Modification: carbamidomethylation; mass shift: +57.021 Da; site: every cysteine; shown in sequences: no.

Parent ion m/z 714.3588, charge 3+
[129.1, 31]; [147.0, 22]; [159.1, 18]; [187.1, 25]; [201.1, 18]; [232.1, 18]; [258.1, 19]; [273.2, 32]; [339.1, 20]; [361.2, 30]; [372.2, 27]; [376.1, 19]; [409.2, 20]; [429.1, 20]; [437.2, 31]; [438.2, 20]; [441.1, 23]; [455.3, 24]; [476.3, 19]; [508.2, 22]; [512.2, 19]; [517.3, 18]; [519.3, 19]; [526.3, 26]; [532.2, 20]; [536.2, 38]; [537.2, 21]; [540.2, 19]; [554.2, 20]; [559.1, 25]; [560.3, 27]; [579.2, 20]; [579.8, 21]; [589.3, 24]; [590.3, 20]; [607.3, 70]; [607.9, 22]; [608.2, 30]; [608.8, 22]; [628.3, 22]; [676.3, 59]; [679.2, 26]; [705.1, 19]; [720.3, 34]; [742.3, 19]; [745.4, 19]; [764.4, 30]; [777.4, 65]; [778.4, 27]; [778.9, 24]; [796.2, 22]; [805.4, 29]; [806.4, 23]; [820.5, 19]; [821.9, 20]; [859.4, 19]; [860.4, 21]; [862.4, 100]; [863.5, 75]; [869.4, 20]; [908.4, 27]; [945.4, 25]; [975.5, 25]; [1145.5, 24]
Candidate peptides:
1) NQGHVAIGMGSNLGESLDTLK: very high
Mods: none
Calculated mass: 2140.0583 Da
Error: -1.7 ppm
Explained intensity: 39%
Bond coverage: 13 of 20
Taxon: Trichodesmium erythraeum
Observed mass: 2140.055 Da
Order taken from the database: N1-H4, G10-N12, S16-L17, T19-L20
Fragment assignments: y1-H2O = 129.1; y1 = 147.0; y3 = 361.2; a4 = 409.2; b4 = 437.2; y4 = 476.3; a5 = 508.2; b5 = 536.2; a6 = 579.2; b6 = 607.3; y6 = 676.3; b7 = 720.3; b8 = 777.4; b8 isotope = 778.4; y7 = 805.4; y8 = 862.4; b9 = 908.4; y9 = 975.5

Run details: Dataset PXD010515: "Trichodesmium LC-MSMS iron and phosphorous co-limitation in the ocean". The sample was obtained from Trichodesmium erythraeum IMS101. Digestion of the proteins employed trypsin. Acquisition was done on Orbitrap Fusion. Fragment m/z values are accurate only to about 0.5.